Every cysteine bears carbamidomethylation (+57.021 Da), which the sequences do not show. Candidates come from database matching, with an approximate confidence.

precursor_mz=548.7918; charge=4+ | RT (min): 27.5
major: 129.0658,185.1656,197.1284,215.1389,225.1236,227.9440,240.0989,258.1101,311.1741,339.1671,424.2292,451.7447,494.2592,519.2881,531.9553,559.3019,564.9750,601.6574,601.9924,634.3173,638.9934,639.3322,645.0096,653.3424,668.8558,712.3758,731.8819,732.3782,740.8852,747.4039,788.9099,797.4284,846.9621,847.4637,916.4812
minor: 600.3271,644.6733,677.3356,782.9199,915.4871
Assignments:
519.2881: y4
634.3173: y5
747.4039: y6
915.4871: y8
600.3271: y10++
668.8558: y11++
740.8852: y13++
494.2592: y13+++
797.4284: y14++
531.9553: y14+++
846.9621: y15++
564.9750: y15+++
639.3322: b11++
731.8819: y13-H2O++
732.3782: y13-NH3++
788.9099: y14-NH3++
225.1236: b2-H2O
215.1389: a2
240.0989: int EQ-H2O
258.1101: int EQ
847.4637: y15++ 13C
Likeliest peptide: EIEQVIGSHRQPALDDRTK
Assignment confidence: 99%
Competing matches: none
Modifications: none | Monoisotopic mass: 2191.1345 Da | Matched intensity: 59% | Bond coverage: 9 of 18

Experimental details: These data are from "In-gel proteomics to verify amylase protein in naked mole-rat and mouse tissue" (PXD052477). The study covers Mus musculus and Heterocephalus glaber. Recorded for this sample: extract: in-gel tryptic digest. The peptides result from digestion with trypsin. Recorded with HCD fragmentation (instrument: Orbitrap Exploris 480).